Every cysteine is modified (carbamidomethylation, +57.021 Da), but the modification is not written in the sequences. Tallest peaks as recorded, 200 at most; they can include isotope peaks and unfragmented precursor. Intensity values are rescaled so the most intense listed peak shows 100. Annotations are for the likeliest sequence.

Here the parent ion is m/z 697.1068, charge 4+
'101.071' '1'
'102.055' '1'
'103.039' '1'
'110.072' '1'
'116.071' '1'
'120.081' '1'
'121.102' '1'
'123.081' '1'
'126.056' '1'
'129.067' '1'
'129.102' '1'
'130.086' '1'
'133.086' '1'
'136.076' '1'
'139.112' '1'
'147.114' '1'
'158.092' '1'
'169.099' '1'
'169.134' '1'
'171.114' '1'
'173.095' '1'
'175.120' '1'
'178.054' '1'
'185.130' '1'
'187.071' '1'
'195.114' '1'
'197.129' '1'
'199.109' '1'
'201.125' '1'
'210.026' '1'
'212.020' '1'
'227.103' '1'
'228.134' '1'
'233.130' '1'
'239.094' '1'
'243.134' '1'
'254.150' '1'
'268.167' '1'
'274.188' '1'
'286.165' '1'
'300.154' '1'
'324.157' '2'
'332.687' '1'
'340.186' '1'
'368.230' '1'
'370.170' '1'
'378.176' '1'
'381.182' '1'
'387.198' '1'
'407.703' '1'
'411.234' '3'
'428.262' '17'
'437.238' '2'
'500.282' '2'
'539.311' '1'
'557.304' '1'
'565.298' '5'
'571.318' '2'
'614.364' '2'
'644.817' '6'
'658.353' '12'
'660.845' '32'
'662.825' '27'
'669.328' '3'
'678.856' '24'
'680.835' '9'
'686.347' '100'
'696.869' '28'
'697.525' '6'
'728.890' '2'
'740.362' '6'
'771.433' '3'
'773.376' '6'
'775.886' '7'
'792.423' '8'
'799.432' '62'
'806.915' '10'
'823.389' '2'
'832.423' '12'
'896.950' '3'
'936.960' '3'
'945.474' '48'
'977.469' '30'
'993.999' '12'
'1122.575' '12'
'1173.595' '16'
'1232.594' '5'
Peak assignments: nothing assigned
Proposed peptide: no reliable match

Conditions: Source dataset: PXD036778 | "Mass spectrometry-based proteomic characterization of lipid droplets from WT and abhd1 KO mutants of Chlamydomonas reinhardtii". The sample originates from Chlamydomonas reinhardtii. Sample details: material: isolated lipid droplets; treatment: nitrogen starvation; genotype: wild type. The protein sample was treated with trypsin for digestion. Spectra were acquired on Q Exactive HF.